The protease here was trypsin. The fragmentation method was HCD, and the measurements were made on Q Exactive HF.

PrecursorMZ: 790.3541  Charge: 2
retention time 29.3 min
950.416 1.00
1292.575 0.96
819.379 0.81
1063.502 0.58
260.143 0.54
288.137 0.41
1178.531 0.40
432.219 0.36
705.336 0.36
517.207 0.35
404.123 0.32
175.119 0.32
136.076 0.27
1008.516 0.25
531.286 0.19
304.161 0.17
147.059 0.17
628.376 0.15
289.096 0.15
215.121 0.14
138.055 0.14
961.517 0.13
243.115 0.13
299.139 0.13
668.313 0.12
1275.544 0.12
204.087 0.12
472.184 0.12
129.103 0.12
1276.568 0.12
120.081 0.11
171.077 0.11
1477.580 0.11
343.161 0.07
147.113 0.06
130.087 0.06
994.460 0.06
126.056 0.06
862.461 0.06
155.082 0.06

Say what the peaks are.
175.12 (y1 +R) | 304.16 (y2 +E) | 432.22 (y3 +Q) | 531.29 (y4 +V) | 705.34 (y5 +C[+71.0371]) | 819.38 (y6 +N) | 950.42 (y7 +M) | 1063.50 (y8 +L) | 1178.53 (y9 +D) | 1292.58 (y10 +N) | 288.14 (b2 +LC[+71.0371]) | 517.21 (b4 +ND) | 1275.54 (y10-NH3) | 260.14 (a2) | 289.10 (C[+71.0371]N internal) | 343.16 (NDL internal) | 404.12 (C[+71.0371]ND internal)

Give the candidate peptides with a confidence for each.
LC[+71.0371]NDLMNC[+71.0371]VQER - 99%

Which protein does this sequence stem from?
Protein kinase C and casein kinase substrate in neurons protein 1 (PACSIN1, Q9BY11), residues 38 to 49.

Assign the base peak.
The identity of the m/z 950.416 peak is y7: the last 7 residues (MNCVQER), charge 1+.

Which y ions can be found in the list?
y1, y2, y3, y4, y5, y6, y7, y8, y9 and y10.

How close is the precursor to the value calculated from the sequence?
The m/z calculates to 790.3549, so the error is -1.0 ppm.